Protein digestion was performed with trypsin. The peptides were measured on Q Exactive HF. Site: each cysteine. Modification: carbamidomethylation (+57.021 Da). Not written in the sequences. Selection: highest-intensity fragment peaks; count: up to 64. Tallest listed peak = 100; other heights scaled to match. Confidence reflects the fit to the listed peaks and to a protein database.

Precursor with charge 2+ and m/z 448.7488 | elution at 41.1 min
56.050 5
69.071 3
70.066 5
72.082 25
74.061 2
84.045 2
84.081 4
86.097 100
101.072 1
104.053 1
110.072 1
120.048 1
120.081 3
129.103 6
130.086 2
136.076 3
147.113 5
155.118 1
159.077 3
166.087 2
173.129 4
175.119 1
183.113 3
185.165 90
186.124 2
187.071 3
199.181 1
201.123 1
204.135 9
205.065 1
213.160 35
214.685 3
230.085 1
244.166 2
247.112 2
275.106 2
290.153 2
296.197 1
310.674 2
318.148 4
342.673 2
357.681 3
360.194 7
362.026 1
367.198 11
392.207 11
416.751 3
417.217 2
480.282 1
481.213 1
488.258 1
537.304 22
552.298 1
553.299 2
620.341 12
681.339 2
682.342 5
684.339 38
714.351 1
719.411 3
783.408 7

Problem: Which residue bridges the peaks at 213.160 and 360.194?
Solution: Between the peaks lies a gap of 147.034, matching methionine (M) with oxidation, for which the residue mass is 147.035.

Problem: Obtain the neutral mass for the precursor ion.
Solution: Multiplying (m/z − 1.00728) by 2 gives a neutral mass of 895.483 Da.

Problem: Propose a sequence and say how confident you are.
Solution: IVM[Oxidation]GLYGK, 99%

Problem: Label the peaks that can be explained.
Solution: y1 (147.11); y2 (204.14); y3 (367.20); y4 (480.28); y5 (537.30); y6 (684.34); y6++ (342.67); y7 (783.41); y7++ (392.21); b2 (213.16); b3 (360.19); b4 (417.22); y1-H2O (129.10); y1-NH3 (130.09); y2-H2O (186.12); y6-CH4SO (620.34); y6-CH4SO++ (310.67); y7-CH4SO (719.41); b3-CH4SO (296.20); a2 (185.17); p-CH4SO++ (416.75); internal M[Oxidation]G (205.07); internal VM[Oxidation] (247.11); internal M[Oxidation]GL (318.15); internal M[Oxidation]GLY (481.21); immonium V (72.08); immonium K-NH3 (84.08); immonium L/I (86.10); immonium M (104.05); immonium Y (136.08)

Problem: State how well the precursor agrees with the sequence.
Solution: Theory gives m/z 448.7491; the error is then -0.8 ppm.

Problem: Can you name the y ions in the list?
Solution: y1, y2, y3, y4, y5, y6 and y7.

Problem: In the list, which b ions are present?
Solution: b2, b3 and b4.